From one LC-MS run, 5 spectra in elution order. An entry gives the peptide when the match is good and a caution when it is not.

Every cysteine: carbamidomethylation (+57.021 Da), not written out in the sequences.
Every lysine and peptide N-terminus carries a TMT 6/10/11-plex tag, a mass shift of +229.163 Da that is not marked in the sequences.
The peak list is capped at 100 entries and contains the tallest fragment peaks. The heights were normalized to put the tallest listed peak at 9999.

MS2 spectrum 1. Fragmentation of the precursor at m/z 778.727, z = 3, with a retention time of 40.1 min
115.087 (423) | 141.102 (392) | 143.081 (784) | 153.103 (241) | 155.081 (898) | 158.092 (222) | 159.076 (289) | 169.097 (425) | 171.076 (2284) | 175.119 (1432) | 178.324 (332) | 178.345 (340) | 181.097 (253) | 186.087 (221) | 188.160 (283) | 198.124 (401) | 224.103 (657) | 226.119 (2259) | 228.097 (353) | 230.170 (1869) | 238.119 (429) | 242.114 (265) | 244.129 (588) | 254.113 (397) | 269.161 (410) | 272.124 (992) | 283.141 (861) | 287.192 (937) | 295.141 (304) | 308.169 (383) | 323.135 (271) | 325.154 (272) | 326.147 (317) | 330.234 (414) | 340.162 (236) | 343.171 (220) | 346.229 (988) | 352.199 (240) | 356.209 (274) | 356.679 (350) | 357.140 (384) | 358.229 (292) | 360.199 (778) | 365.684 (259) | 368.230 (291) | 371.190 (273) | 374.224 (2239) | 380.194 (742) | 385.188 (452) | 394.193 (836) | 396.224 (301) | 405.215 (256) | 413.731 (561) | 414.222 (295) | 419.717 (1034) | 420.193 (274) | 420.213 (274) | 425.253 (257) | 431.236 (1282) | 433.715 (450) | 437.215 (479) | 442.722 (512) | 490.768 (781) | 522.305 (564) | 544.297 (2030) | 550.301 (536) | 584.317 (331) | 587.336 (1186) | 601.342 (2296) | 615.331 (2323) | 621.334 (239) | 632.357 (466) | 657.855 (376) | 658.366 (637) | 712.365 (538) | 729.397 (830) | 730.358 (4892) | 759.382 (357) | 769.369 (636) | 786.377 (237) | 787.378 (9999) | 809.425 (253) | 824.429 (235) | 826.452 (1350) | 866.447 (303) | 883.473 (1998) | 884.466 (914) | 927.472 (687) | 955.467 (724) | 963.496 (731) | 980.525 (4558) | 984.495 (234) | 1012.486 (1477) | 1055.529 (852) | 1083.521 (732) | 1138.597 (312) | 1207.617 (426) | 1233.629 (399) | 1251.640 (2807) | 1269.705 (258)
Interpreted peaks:
787.378: b7
730.358: b6
980.525: y10
1251.640: y13
615.331: b5
601.342: y6
171.076: int. P[Oxidation]G
226.119: int. PQ
374.224: b2
544.297: b4
883.473: y9
230.170: whole tag
1012.486: b10
175.119: y1
826.452: y8
431.236: y4
587.336: a5
272.124: int. P[Oxidation]GT
346.229: a2
287.192: b1
155.081: int. GP
283.141: int. GPQ
1055.529: a11
729.397: y7
143.081: int. P[Oxidation]G-CO
490.768: y10 2+
360.199: y3
380.194: int. PGPQ
1083.521: b11
963.496: y10-NH3
955.467: b9
927.472: a9
769.369: b7-H2O
413.731: y8 2+
550.301: int. PGPQGI
437.215: int. PGPQG
169.097: int. PA
198.124: int. PQ-CO
1233.629: y13-H2O
254.113: int. P[Oxidation]GT-H2O
141.102: int. PA-CO
357.140: int. P[Oxidation]GAD
759.382: a7
584.317: y6-NH3
1138.597: y12
866.447: y9-NH3
396.224: int. PQGI
159.076: int. GT
356.209: b2-H2O
242.114: int. P[Oxidation]GA
405.215: y8-NH3 2+
809.425: y8-NH3
340.162: int. GPQG
984.495: a10
158.092: y1-NH3
186.087: int. QG
343.171: y3-NH3
Proposed sequence: GSP[Oxidation]GADGPAGAP[Oxidation]GTPGPQGIAGQR [moderate, 75%]
Precursor neutral mass: 2333.159 Da

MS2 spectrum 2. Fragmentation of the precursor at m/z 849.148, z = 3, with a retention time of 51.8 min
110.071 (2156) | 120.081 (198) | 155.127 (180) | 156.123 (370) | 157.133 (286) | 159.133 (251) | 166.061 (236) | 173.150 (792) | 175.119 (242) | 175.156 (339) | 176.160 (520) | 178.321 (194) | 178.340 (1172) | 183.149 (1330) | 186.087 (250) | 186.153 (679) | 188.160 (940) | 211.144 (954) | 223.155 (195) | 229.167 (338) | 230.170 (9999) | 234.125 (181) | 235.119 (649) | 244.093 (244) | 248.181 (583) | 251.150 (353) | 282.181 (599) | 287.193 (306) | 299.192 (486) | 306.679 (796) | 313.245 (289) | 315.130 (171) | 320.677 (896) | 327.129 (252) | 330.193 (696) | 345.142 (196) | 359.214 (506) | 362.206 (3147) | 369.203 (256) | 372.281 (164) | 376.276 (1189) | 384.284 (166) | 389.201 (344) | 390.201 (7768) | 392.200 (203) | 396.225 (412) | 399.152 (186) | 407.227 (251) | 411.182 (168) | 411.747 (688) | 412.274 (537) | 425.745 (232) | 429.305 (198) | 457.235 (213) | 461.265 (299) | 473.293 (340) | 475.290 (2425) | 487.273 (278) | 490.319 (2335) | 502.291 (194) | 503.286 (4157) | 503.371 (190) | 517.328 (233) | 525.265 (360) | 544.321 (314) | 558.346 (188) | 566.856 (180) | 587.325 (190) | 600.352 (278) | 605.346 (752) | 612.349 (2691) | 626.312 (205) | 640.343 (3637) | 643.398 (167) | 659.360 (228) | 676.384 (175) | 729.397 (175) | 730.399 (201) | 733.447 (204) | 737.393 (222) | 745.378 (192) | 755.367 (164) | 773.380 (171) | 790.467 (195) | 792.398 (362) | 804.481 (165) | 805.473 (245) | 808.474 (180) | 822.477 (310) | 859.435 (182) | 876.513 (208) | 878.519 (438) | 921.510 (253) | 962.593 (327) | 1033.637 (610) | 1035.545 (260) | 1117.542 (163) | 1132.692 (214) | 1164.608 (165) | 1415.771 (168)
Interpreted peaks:
230.170: whole tag
390.201: b1
503.286: b2
640.343: b3
362.206: a1
612.349: a3
475.290: a2
490.319: y2
110.071: immonium H
183.149: int. PL-CO
376.276: y1
211.144: int. PL
320.677: b3 2+
605.346: y3
235.119: int. HP
1033.637: y5
282.181: int. PLA
396.225: int. PLAN
525.265: int. PLANE
251.150: int. LH
473.293: y2-NH3
962.593: y4
461.265: b6 2+
1035.545: b7
369.203: b4 2+
921.510: b6
327.129: int. NET-H2O
186.087: int. AN
244.093: int. NE
517.328: y5 2+
425.745: b5 2+
737.393: b4
1132.692: y6
626.312: int. PLANET
429.305: int. AK
120.081: immonium F
345.142: int. NET
223.155: int. LH-CO
587.325: y3-H2O
558.346: y6-NH3 2+
566.856: y6 2+
315.130: int. ANE
643.398: int. VAKD
1164.608: b8
Proposed sequence: CLHPLANETFVAKDNK picked at isotope +1 [very high, 99%]
Intensity explained: 74%
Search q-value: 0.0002
Organism: Homo sapiens
Precursor neutral mass: 2544.422 Da (M+1 peak)

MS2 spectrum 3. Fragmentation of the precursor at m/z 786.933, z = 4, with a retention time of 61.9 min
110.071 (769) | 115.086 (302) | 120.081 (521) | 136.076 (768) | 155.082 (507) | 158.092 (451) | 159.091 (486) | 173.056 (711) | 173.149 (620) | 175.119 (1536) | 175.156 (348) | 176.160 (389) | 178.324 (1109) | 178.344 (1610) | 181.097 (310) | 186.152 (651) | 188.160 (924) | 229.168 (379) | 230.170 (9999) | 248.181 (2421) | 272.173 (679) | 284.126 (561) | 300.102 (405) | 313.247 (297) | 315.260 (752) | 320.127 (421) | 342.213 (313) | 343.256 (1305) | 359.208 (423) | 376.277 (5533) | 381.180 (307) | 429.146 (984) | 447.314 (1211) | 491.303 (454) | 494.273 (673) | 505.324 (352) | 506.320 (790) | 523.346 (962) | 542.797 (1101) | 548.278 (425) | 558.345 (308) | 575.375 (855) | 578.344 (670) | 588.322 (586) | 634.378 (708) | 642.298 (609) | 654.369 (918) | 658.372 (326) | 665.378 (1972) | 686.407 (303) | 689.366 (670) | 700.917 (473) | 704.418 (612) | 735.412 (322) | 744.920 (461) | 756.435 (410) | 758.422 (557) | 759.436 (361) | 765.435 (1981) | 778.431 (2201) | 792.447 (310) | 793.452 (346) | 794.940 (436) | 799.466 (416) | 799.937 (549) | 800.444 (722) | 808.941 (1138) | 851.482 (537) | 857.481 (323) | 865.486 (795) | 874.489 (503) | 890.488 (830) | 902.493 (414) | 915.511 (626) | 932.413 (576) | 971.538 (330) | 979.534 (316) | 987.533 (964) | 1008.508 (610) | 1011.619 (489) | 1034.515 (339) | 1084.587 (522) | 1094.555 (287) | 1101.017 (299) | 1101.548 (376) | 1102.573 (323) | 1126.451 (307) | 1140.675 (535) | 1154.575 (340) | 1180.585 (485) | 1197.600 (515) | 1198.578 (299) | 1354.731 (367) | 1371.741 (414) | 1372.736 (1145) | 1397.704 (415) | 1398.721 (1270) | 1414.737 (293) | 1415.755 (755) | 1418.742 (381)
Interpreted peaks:
230.170: whole tag
376.277: y1
665.378: b9 2+
447.314: y2
808.941: b11 2+
542.797: y8 2+
987.533: y7
575.375: y3
890.488: y6
865.486: b12 2+
800.444: b11-H2O 2+ iso1
494.273: y7 2+
689.366: b5
704.418: y4
588.322: b4
284.126: int. PGE
758.422: b10 2+
799.937: b11-H2O 2+
1084.587: y8
159.091: immonium W
359.208: b1
979.534: b14 2+
558.345: y3-NH3
381.180: int. PPGE
686.407: y4-H2O
Proposed sequence: EAGTTPAKDWTLVETPPGEEQAK picked at isotope +2 [very high, 99%]
Intensity explained: 41%
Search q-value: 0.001
Organism: Homo sapiens
Precursor neutral mass: 3143.703 Da (M+2 peak)

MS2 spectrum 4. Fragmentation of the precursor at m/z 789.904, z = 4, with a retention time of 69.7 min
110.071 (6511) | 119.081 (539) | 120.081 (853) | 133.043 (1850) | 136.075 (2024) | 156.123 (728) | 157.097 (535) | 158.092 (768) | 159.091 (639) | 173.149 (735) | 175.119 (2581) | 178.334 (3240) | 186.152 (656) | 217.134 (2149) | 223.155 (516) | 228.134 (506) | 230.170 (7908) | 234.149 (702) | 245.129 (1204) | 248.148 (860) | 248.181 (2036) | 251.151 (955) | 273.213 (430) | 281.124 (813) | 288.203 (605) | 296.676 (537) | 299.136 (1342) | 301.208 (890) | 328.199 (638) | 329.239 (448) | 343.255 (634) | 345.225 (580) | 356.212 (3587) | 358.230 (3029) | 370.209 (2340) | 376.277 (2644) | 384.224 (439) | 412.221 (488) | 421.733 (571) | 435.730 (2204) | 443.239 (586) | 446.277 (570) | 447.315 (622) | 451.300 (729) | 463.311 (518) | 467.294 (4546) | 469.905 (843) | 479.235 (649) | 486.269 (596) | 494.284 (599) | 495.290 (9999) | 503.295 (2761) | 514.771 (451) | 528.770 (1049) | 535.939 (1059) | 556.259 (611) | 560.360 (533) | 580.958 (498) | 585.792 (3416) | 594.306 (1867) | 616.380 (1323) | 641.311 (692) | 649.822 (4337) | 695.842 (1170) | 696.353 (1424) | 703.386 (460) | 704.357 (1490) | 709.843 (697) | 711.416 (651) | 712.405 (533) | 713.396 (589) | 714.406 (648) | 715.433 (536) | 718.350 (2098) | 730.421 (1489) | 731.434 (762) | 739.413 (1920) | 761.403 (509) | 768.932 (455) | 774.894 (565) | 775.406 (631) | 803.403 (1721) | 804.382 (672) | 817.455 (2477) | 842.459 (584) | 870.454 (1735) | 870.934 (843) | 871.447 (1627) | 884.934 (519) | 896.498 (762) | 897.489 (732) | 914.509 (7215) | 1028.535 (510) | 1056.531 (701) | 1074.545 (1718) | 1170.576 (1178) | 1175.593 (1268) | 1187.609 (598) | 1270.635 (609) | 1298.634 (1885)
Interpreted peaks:
495.290: b3
230.170: whole tag
914.509: y9
110.071: immonium H
467.294: a3
649.822: b9 2+
585.792: b8 2+
358.230: b2
503.295: y5
175.119: y1
817.455: y8
370.209: b5 2+
435.730: b6 2+
217.134: int. PF-CO
718.350: b10 2+
136.075: immonium Y
739.413: b5
1298.634: b9
133.043: immonium C(cam)
870.454: b6
803.403: b12 2+
1074.545: y10
730.421: y7
299.136: int. PSN
616.380: y6
1175.593: y11
245.129: int. PF
1170.576: b8
535.939: b12 3+
528.770: b7 2+
251.151: int. HL
301.208: b1
248.148: b3 2+
120.081: immonium F
281.124: int. PSN-H2O
158.092: y1-NH3
896.498: y9-H2O
897.489: y9-NH3
1056.531: b7
709.843: b10-NH3 2+
641.311: b9-NH3 2+
711.416: a5
479.235: b10 3+
159.091: immonium W
328.199: y3-NH3
1270.635: a9
288.203: y2
486.269: y5-NH3
713.396: y7-NH3
842.459: a6
345.225: y3
446.277: y4
774.894: b11 2+
296.676: b4 2+
884.934: b13 2+
223.155: int. HL-CO
1028.535: a7
228.134: int. NL
412.221: int. PSNL
273.213: a1
Proposed sequence: AGHPFMWNQHLGYVLTCPSNLGTGLR picked at isotope +1 [very high, 99%]
Intensity explained: 74%
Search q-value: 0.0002
Organism: Homo sapiens
Precursor neutral mass: 3155.587 Da (M+1 peak)

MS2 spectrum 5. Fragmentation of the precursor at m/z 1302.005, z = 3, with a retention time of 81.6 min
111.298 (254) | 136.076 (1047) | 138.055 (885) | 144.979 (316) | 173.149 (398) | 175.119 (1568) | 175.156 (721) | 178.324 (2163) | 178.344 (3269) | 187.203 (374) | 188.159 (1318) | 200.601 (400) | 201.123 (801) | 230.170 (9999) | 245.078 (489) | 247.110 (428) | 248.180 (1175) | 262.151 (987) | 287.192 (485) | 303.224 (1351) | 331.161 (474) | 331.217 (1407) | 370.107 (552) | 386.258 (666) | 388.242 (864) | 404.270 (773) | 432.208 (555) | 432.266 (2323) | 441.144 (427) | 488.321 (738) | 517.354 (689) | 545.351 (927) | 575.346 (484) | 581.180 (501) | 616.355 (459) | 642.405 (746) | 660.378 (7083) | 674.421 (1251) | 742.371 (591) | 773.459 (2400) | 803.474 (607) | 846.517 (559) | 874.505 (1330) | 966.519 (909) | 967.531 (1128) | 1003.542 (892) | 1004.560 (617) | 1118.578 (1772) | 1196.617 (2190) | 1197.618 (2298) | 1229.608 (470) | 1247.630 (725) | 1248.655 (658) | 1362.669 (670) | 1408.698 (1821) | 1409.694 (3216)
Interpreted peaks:
230.170: whole tag
660.378: b4
1409.694: y12 iso1
773.459: b5
432.266: b2
1197.618: y10 iso1
1196.617: y10
1408.698: y12
1118.578: b8
175.119: y1
331.217: b1
303.224: a1
874.505: b6
674.421: y6
136.076: immonium Y
262.151: y2
545.351: b3
966.519: y8
1003.542: b7
201.123: int. SI
404.270: a2
488.321: y4
1247.630: b9
517.354: a3
803.474: y7
846.517: a6
245.078: int. ED
575.346: y5
1229.608: b9-H2O
Proposed sequence: TTIDLTEDENQYSIGNLKPDTEYEVSLISR picked at isotope +2 [moderate, 70%] / TTIDLTEDEN[Deamidated]QYSIGNLKPDTEYEVSLISR picked at isotope +1 [very low, 20%] / TTIDLTEDENQYSIGN[Deamidated]LKPDTEYEVSLISR picked at isotope +1 [very low, 5%]
A deamidated peptide is hard to tell from a heavier isotope of the unmodified one.
Organism: Homo sapiens
Precursor neutral mass: 3902.993 Da (M+2 peak)

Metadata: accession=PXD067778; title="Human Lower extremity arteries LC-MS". The sample was obtained from Homo sapiens. Sample conditions: material: lower extremity artery. Protease used: trypsin. Spectra were acquired by HCD fragmentation; the instrument was TripleTOF 5600.